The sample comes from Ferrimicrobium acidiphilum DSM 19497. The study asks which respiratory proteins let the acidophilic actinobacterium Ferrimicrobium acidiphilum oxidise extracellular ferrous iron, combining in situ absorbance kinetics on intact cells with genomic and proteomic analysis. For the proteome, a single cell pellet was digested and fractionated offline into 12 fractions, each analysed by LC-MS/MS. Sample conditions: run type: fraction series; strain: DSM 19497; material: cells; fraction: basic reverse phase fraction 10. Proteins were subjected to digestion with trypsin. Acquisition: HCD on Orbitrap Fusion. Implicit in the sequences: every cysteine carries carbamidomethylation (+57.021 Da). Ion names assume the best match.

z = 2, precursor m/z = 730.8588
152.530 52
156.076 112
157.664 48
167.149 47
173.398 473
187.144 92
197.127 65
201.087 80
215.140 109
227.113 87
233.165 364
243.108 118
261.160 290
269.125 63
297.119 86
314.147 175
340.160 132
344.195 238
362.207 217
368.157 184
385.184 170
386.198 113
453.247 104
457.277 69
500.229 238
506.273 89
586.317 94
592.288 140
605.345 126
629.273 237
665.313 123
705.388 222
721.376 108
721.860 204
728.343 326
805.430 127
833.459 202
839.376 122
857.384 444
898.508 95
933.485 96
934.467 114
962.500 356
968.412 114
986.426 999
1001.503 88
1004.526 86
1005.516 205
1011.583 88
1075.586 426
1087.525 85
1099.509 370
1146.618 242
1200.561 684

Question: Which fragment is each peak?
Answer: 156.076 (y1+), 227.113 (y2+), 500.229 (y4+), 629.273 (y5+), 728.343 (y6+), 857.384 (y7+), 986.426 (y8+), 1099.509 (y9+), 1200.561 (y10+), 261.160 (b2+), 362.207 (b3+), 839.376 (y7-H2O+), 968.412 (y8-H2O+), 665.313 (y11-H2O++), 344.195 (b3-H2O+), 457.277 (b4-H2O+), 233.165 (a2+), 721.860 (parent-H2O++), 187.144 (int TL-CO), 197.127 (int TL-H2O), 215.140 (int TL)

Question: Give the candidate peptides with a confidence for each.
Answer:
- LFTLEEVECIAH | 0.99

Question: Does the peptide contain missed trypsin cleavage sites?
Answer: No.

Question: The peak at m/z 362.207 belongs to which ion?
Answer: The ion at m/z 362.207 is b3+, corresponding to the first 3 residues (LFT), charge 1+.

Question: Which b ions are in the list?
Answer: b2 and b3.

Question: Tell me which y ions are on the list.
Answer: y1, y2, y4, y5, y6, y7, y8, y9 and y10.